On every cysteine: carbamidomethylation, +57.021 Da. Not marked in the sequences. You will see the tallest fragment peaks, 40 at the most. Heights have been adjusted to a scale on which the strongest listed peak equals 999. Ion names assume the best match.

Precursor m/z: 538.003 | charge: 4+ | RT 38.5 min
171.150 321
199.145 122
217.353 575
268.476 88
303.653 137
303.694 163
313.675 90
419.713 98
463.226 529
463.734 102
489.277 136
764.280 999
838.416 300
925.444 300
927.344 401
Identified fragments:
489.277 y5
313.675 y6(2+) +H
838.416 y8 +PD
419.713 y8(2+)
925.444 y9 +S
463.226 y9(2+)
764.280 b7
927.344 b8 +Y
171.150 internal VV-28
199.145 internal VV
Putative peptide: RGMCGSDYVVVSPDHGGVTR (0.90)
Elemental formula: C88H141N29O30S2 | Theoretical neutral mass: 2147.9841 Da | Bonds covered: 6 of 19 | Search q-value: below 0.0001 | Organism: Streptococcus mutans | Measured neutral mass: 2147.983 Da | Stretches of unproven order: R1-D7, P13-D14, G16-R20

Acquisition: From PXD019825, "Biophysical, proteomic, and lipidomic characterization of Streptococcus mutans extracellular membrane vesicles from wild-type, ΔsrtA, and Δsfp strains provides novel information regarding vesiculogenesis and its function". The sample is from Streptococcus mutans serotype C. Experimental condition: material: cytoplasmic membrane; medium: Terleckyj defined medium; genotype: wild type. Proteins were subjected to digestion with trypsin. The instrument used was Q Exactive HF.